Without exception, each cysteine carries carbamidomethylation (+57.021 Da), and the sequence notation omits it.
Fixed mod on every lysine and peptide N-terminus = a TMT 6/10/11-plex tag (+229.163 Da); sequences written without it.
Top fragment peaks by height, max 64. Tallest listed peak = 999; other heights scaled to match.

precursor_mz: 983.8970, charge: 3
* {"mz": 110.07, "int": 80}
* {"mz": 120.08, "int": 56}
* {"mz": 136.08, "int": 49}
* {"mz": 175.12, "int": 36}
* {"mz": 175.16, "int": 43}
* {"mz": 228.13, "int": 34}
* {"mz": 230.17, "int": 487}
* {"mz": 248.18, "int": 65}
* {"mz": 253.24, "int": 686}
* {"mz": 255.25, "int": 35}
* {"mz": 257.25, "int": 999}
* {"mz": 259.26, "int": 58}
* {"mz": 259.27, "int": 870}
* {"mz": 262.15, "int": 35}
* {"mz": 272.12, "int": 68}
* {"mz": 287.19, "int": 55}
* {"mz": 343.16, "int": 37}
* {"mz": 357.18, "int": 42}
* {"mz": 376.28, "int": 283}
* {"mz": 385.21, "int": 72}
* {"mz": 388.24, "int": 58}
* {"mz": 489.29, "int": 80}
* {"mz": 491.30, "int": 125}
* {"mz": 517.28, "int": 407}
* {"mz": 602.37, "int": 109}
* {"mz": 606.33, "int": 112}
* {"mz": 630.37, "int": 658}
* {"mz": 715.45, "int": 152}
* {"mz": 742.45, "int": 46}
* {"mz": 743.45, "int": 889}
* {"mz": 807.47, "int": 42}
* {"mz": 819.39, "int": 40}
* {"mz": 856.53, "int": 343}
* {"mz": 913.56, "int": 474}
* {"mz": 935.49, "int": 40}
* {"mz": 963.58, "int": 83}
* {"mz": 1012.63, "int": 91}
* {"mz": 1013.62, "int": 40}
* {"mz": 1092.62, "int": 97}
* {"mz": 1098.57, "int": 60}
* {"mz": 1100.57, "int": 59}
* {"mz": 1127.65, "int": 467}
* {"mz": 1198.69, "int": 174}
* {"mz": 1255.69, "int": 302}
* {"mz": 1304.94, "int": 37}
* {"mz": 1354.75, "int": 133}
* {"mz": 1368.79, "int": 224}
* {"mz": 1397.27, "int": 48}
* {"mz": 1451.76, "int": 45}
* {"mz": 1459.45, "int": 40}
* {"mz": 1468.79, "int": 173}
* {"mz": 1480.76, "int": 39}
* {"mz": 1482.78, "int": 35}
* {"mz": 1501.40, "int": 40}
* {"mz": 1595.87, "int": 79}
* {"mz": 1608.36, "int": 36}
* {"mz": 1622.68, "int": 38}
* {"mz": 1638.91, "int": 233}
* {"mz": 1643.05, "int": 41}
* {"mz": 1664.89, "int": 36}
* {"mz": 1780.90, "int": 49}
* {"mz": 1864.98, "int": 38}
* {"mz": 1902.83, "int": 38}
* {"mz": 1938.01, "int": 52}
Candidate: GTELLLGVDALGLNVYEKDDK [0.99]
Modified residues: only the fixed ones; Formula: C124[13C]12H224N27[15N]3O41; Share of listed intensity explained: 62%; Bond coverage: 20 of 20; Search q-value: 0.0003; Protein's organism: Mytilus galloprovincialis; Observed mass: 2948.669 Da
Peak labels: 136.08 (immonium Y), 228.13 (int LN), 230.17 (whole tag), 272.12 (int GVD), 287.19 (b1), 343.16 (int GVDA), 357.18 (int DALG), 376.28 (y1), 385.21 (int LGVD), 388.24 (b2), 489.29 (a3), 491.30 (y2), 517.28 (b3), 602.37 (a4), 606.33 (y3), 630.37 (b4), 715.45 (a5), 743.45 (b5), 856.53 (b6), 913.56 (b7), 963.58 (y4), 1012.63 (b8), 1092.62 (y5), 1127.65 (b9), 1198.69 (b10), 1255.69 (y6), 1354.75 (y7), 1368.79 (b12), 1468.79 (y8), 1638.91 (y10)

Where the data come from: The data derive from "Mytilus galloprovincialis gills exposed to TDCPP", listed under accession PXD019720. Sampled organism(s): Mytilus galloprovincialis. Recorded for this sample: run type: fraction series; material: gills; mixed conditions: control, solvent control (acetone) and TDCPP 10 µg/L at 7 and 28 days; extract: high pH reversed-phase peptide fraction; fraction: fraction 6. The digestion used trypsin. The instrument was LTQ Orbitrap Elite.